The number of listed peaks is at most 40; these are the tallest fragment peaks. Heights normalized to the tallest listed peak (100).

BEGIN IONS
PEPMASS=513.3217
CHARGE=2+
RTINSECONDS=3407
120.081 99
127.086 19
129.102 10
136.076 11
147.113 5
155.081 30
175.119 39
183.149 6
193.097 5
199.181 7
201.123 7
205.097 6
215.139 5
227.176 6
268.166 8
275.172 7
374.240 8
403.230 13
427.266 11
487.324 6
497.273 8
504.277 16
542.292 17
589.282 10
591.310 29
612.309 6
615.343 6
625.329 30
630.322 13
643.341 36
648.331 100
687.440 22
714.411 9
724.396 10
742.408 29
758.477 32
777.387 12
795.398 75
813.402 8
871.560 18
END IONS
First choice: GPLATVLVQK, 99%
Modifications: none | Calculated mass: 1024.6281 Da | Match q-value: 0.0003 | Neutral mass: 1024.629 Da | Order not shown by the fragments: G1-P2, T5-V6
Fragment assignments: 127.086 a2, 129.102 y1-H2O, 147.113 y1, 155.081 b2, 268.166 b3, 275.172 y2, 374.240 y3, 487.324 y4, 687.440 y6, 758.477 y7, 871.560 y8
Probable second peptide in the scan: KANIDTVFGSTLDR (3+, m/z 512.94): 175.119 y1, 403.230 y3, 427.266 b4, 504.277 y4, 542.292 b5, 591.310 y5, 643.341 b6, 648.331 y6, 742.408 b7, 795.398 y7

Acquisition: Digestion: trypsin. Measurements were performed with Orbitrap Exploris 480 as the instrument.